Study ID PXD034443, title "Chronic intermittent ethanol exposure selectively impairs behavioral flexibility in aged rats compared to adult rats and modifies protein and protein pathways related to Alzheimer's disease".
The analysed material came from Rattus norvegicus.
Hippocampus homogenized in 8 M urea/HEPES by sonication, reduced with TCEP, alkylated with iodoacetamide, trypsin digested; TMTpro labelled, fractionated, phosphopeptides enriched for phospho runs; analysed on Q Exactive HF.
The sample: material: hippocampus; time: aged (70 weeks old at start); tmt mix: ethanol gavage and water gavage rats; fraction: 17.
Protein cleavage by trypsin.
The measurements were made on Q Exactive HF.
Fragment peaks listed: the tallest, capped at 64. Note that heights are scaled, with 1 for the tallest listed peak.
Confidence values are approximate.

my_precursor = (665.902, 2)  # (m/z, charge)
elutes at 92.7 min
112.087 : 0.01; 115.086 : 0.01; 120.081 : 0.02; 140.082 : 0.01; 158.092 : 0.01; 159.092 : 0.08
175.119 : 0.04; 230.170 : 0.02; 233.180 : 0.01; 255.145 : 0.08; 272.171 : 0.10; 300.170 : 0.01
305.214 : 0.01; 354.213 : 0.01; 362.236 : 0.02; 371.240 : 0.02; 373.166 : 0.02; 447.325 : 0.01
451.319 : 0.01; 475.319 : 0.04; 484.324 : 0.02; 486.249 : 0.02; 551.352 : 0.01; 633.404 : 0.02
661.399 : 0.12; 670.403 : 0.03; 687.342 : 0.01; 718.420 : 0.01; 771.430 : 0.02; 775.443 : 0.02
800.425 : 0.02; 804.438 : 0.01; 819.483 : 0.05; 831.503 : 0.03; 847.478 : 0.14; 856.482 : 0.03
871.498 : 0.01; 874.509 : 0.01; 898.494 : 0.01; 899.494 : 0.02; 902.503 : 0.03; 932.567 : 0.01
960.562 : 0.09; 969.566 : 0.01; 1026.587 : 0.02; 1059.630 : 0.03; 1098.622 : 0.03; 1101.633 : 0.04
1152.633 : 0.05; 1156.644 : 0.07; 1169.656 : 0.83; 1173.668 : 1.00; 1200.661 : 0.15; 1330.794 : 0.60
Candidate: (tmtpro)-GLWWLVPR
Confidence: secure, 99%
PTMs: a TMTpro tag on the N-terminus | Elemental formula: C60[13C]7H100N14[15N]2O12 | Cleavages seen: 7 of 7 | Neutral mass: 1329.789 Da | Order not fixed by the main ion series: none
Ions assigned: y1 (175.12), y2 (272.17), y3 (371.24), y4 (484.32), y5 (670.40), y6 (856.48), y7 (969.57), b1 (362.24), b2 (475.32), b3 (661.40), b4 (847.48), b5 (960.56), b6 (1059.63), y1-NH3 (158.09), y2-NH3 (255.15), y3-NH3 (354.21), a2 (447.33), a3 (633.40), a4 (819.48), a5 (932.57), prec (1330.79), LWW internal (486.25), immonium R-NH3 (112.09), immonium W (159.09), tag ion (305.21)